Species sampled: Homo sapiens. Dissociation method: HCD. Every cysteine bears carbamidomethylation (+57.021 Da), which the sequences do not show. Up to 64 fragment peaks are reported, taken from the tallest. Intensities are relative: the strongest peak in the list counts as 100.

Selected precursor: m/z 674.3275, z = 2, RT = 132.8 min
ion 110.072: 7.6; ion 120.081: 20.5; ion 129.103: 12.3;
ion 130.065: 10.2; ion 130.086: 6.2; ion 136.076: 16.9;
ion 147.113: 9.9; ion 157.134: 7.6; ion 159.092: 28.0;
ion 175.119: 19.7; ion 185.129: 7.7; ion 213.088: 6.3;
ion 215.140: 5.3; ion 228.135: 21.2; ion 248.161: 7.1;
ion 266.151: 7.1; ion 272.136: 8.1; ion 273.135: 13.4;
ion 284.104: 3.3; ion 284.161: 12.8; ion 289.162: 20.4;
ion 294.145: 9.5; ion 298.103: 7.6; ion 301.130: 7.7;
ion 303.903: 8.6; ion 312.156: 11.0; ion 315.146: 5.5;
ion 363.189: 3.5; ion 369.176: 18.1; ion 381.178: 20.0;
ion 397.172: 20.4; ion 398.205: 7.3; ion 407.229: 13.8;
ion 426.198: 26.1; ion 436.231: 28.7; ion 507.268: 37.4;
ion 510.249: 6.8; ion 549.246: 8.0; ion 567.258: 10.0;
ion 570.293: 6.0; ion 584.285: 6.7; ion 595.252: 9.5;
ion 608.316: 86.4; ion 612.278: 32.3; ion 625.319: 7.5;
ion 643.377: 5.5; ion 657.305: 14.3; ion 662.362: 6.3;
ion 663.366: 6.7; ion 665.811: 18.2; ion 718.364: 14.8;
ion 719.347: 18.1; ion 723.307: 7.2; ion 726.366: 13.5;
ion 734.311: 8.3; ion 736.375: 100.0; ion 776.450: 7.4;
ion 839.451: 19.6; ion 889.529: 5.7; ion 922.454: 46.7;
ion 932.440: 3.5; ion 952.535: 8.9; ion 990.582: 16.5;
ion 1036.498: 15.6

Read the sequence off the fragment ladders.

For precursor m/z 674.3275 and charge 2+: neutral mass 1346.640 Da.

The y series goes from the C-terminus, and its starting value is water plus a proton (19.018):
y1 175.119: +156.101 = R
y2 289.162: +114.043 = N
y3 436.231: +147.069 = F
y4 507.268: +71.037 = A
y5 608.316: +101.048 = T
y6 736.375: +128.059 = Q
y7 922.454: +186.079 = W
y8 1036.498: +114.044 = N
From the last y ion up to MH+: 311.15 = a gap, not read here

b-ion series, N-terminus onward, starting at 1.007 (a proton):
b? 312.156: +311.149 = a gap, not read here
b? 426.198: +114.042 = N
b? 612.278: +186.080 = W

Partial sequence: <gap 311.149>NWQTAFNR.

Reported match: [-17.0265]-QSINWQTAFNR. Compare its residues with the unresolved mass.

[-17.0265]-QSI accounts for the 311.149 gap (calc. 311.148).
Its calculated mass is 1346.637 Da, and the precursor gives 1346.640.

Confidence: 99%
Annotated peaks: 120.081 (imm F), 159.092 (imm W), 175.119 (y1), 228.135 (int. IN), 272.136 (y2-NH3), 273.135 (int. NW-CO), 284.161 (a3), 289.162 (y2), 294.145 (b3-H2O), 301.130 (int. NW), 312.156 (b3), 315.146 (int. WQ), 398.205 (a4), 426.198 (b4), 436.231 (y3), 507.268 (y4), 584.285 (a5), 595.252 (b5-NH3), 608.316 (y5), 612.278 (b5), 665.811 (prec-NH3 2+), 718.364 (y6-H2O), 719.347 (y6-NH3), 723.307 (b6-NH3), 736.375 (y6), 922.454 (y7), 1036.498 (y8)